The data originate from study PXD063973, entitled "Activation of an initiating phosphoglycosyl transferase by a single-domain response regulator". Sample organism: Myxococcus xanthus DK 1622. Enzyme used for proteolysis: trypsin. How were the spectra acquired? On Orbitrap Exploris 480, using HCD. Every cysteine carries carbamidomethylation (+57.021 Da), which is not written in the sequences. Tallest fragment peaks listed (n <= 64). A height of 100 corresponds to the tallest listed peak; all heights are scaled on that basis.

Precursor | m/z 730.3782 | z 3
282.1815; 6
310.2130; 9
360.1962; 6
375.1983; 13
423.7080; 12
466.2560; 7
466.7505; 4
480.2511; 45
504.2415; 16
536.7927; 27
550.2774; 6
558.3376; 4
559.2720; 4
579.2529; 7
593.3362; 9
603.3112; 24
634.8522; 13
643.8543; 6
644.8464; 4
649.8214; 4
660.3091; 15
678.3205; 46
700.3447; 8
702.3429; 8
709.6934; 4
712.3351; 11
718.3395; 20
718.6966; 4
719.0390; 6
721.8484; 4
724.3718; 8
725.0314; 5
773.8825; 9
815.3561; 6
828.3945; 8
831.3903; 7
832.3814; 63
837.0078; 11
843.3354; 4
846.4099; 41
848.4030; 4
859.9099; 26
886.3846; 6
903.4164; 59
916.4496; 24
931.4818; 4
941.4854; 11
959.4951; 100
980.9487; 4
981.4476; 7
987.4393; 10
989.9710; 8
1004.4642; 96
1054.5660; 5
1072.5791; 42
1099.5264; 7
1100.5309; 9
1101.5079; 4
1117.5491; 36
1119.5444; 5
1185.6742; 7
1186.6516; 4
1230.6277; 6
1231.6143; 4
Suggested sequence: EGPSHAVPAIILTANDVEAER - almost certain
Chemical formula: C94H153N27O33
Intensity explained: 78%
Bonds covered: 12 of 20
Species: Myxococcus xanthus
Residues whose order the peaks leave open: E1-A6, P8-A9, A19-R21
Identified fragments: 959.4951 b10; 1004.4642 y9; 832.3814 y7; 903.4164 y8; 678.3205 b7; 480.2511 b10(2+); 1072.5791 b11; 846.4099 b9; 1117.5491 y10; 536.7927 b11(2+); 603.3112 y5; 718.3395 y6; 504.2415 y4; 660.3091 b7-18; 634.8522 b13-18(2+); 375.1983 y3; 423.7080 b9(2+); 941.4854 b10-18; 987.4393 y9-17; 593.3362 b12(2+); 1100.5309 y10-17; 724.3718 parent-18(3+); 828.3945 b9-18; 579.2529 b6; 1185.6742 b12; 1230.6277 y11; 886.3846 y8-17; 815.3561 y7-17; 643.8543 b13(2+); 550.2774 y10-18(2+); 282.1815 internal PAI; 1054.5660 b11-18